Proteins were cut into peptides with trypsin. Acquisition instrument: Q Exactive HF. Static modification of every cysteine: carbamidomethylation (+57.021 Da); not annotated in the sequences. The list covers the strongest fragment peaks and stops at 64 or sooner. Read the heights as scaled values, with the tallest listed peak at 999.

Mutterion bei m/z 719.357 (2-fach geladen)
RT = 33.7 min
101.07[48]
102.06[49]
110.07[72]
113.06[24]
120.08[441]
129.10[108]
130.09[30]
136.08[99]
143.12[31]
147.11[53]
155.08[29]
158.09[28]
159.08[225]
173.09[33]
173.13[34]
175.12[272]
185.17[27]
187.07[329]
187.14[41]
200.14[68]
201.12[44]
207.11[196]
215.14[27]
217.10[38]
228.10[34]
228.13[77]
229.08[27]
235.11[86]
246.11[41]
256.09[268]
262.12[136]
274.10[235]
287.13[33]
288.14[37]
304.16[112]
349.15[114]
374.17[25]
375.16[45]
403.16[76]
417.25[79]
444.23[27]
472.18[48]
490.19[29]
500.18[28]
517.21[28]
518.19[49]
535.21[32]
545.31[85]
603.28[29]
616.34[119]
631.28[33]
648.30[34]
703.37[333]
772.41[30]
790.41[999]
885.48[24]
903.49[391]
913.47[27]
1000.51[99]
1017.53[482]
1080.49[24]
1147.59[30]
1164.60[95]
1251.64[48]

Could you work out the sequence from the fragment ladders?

Neutral precursor mass: 1436.699 Da, from m/z 719.357 at charge 2+.

y series, C-terminal end first, starting from the mass of water plus a proton (19.018):
y1 175.12: +156.10 = R
y2 304.16: +129.04 = E
y3 417.25: +113.09 = L/I
y4 545.31: +128.06 = Q
y5 616.34: +71.03 = A
y6 703.37: +87.03 = S
y7 790.41: +87.04 = S
y8 903.49: +113.08 = L/I
y9 1017.53: +114.04 = N
y10 1164.60: +147.07 = F
y11 1251.64: +87.04 = S
End of the y ladder to MH+: 186.07 = a gap that could be W, or A + D, or E + G

Reading the b ions from the N-terminus, with a proton (1.007) as the start:
b(n) 187.07: +186.06 = a gap that could be W, or A + D, or E + G
b(n) 274.10: +87.03 = S
b(n) 535.21: +261.11 = a gap that could be F + N
b(n) 648.30: +113.09 = L/I

Together the steps give <186.06>SFNLSSAQLER, with each open stretch written as its mass. L = Leu or Ile.

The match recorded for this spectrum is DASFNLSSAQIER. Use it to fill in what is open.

186.06: DA, 186.064 by calculation
Whole peptide: calculated 1436.690 Da, measured 1436.699.

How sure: very strong
Assigned peaks:
* 790.41 = y7+
* 1017.53 = y9+
* 120.08 = immonium F
* 903.49 = y8+
* 703.37 = y6+
* 187.07 = b2+
* 175.12 = y1+
* 256.09 = b3-H2O+
* 274.10 = b3+
* 159.08 = a2+
* 207.11 = internal SF-CO
* 262.12 = internal FN
* 616.34 = y5+
* 349.15 = internal SFN
* 304.16 = y2+
* 1000.51 = y9-NH3+
* 1164.60 = y10+
* 235.11 = internal SF
* 545.31 = y4+
* 417.25 = y3+
* 228.13 = internal NL
* 403.16 = b4-H2O+
* 200.14 = internal NL-CO
* 102.06 = immonium E
* 518.19 = b5-NH3+
* 101.07 = immonium Q
* 1251.64 = y11+
* 201.12 = internal LS
* 246.11 = a3+
* 217.10 = internal SF-H2O
* 173.13 = internal LS-CO
* 648.30 = b6+
* 287.13 = y2-NH3+
* 535.21 = b5+
* 158.09 = y1-NH3+
* 517.21 = b5-H2O+
* 374.17 = internal SSAQ
* 885.48 = y8-H2O+